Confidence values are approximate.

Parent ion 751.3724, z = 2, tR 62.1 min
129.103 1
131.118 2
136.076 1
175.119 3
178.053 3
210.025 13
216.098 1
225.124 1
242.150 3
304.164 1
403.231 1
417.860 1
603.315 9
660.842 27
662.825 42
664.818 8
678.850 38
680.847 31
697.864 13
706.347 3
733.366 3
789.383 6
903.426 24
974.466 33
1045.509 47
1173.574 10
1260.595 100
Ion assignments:
y1 +R 175.119
y2 +E 304.164
y3 +V 403.231
y5 +AE 603.315
y6 +W 789.383
y7 +N 903.426
y8 +A 974.466
y9 +A 1045.509
y10 +Q 1173.574
y11 +S 1260.595
b2 +LQ 242.150
b2-NH3 225.124
int(QS) 216.098
Sequence: LQSQAANWAEVER (prob. 99%)
Molecular formula: C64H100N20O22; Monoisotopic mass: 1500.7321 Da; Share of listed intensity explained: 56%; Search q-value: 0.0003; Organism: Chlamydomonas reinhardtii; Neutral mass: 1500.730 Da; Order not fixed by the main ion series: L1-Q2, A9-E10

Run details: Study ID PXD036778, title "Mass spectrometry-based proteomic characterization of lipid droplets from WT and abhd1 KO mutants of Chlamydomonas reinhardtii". Species sampled: Chlamydomonas reinhardtii. Recorded for this sample: material: isolated lipid droplets; treatment: nitrogen starvation; genotype: abhd1-2 knockout. Digestion protease: trypsin. The data come from Q Exactive HF.